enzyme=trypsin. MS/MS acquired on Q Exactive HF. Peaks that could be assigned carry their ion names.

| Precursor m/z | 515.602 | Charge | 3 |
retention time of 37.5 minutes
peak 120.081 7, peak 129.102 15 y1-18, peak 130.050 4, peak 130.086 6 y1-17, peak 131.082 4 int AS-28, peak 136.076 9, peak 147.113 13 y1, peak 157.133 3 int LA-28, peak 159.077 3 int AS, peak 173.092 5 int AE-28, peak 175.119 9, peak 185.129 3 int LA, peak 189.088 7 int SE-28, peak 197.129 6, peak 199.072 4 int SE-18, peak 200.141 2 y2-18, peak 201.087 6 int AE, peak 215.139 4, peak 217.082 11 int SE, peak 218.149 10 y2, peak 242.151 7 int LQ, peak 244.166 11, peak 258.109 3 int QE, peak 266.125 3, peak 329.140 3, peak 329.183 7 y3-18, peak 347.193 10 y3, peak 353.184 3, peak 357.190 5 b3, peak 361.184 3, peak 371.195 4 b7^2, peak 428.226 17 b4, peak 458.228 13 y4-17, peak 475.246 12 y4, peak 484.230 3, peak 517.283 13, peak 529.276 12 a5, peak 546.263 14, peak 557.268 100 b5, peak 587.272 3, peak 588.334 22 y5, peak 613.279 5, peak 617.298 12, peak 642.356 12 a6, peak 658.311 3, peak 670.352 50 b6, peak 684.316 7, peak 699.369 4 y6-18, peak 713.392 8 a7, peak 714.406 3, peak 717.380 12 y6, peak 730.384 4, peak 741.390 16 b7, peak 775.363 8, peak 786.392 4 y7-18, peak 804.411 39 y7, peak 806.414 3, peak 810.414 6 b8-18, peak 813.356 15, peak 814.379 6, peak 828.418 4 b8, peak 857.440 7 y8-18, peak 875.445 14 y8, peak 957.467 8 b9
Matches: {"RAEAELASELQEAK": "confident, 99%"}
Molecular formula: C64H109N19O25; Theoretical neutral mass: 1543.7842 Da; Intensity explained: 75%; Neutral mass: 1543.784 Da; Order not fixed by the main ion series: R1-E3